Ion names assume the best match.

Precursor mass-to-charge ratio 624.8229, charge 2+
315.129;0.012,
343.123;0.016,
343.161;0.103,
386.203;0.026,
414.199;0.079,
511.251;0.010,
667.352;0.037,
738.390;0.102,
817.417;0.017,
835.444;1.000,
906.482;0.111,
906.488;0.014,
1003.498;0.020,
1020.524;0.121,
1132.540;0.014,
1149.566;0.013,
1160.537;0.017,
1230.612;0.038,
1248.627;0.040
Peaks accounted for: 667.352 [y6]; 738.390 [y7 +A]; 835.444 [y8 +P]; 906.482 [y9 +A]; 1020.524 [y10 +N]; 1149.566 [y11 +E]; 343.161 [b3 +VEN]; 414.199 [b4 +A]; 511.251 [b5 +P]; 1003.498 [y10-NH3]; 1132.540 [y11-NH3]; 386.203 [a4]; 1248.627 [prec]; 315.129 [internal ENA]
Candidate: VENAPAD(-h2o)APNIR 0.80

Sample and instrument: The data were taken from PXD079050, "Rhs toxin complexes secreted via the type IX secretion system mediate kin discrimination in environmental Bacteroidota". The sample analysed here came from Chryseobacterium nematophagum. The sample: material: culture supernatant (secreted proteins); genotype: wild type; time: overnight culture; extract: TCA precipitation. Digested with trypsin. Instrument of acquisition: timsTOF HT.